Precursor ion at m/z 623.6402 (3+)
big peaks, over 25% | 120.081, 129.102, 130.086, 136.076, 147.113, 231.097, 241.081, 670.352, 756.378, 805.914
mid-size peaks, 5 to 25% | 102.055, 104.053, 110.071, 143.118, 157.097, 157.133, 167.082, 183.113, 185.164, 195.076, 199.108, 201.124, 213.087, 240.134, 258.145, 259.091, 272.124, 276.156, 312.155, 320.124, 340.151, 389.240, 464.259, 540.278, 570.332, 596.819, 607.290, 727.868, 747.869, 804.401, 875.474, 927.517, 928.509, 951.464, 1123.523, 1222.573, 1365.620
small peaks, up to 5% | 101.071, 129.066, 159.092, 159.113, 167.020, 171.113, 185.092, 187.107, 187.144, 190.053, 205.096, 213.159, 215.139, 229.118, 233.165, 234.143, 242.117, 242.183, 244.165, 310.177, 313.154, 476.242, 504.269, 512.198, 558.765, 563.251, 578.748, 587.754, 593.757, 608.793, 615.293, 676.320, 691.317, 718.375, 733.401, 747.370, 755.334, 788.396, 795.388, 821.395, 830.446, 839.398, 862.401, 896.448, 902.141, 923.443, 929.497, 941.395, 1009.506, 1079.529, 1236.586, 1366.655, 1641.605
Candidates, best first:
1. EEVGDFIQRYQDIEK [firm]
Mods: none
Calculated monoisotopic mass: 1867.8952 Da
Error: +1.9 ppm
Protein: Chromodomain-helicase-DNA-binding protein 1-like (CHD1L, Q86WJ1)
Location: 228-242
Organism: Homo sapiens
Neutral mass: 1867.899 Da
Matched peaks:
m/z 147.11: y1
m/z 276.16: y2
m/z 389.24: y3
m/z 504.27: y4
m/z 795.39: y6
m/z 476.24: y7 2+
m/z 540.28: y8 2+
m/z 596.82: y9 2+
m/z 670.35: y10 2+
m/z 727.87: y11 2+
m/z 756.38: y12 2+
m/z 805.91: y13 2+
m/z 259.09: b2
m/z 129.10: y1-H2O
m/z 130.09: y1-NH3
m/z 258.15: y2-H2O
m/z 615.29: y5-NH3
m/z 747.37: y12-H2O 2+
m/z 747.87: y12-NH3 2+
m/z 241.08: b2-H2O
m/z 340.15: b3-H2O
m/z 512.20: b5-H2O
m/z 102.06: a1
m/z 231.10: a2
m/z 157.10: int(VG)
m/z 201.12: int(EV-CO)
m/z 229.12: int(EV)
m/z 272.12: int(VGD)
m/z 320.12: int(GDF)
m/z 101.07: immonium Q
m/z 120.08: immonium F
m/z 136.08: immonium Y

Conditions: The specimen is from Homo sapiens. Sample details: method: Q Exactive, LC-MS/MS. Digested with trypsin. Fragmentation was done with HCD.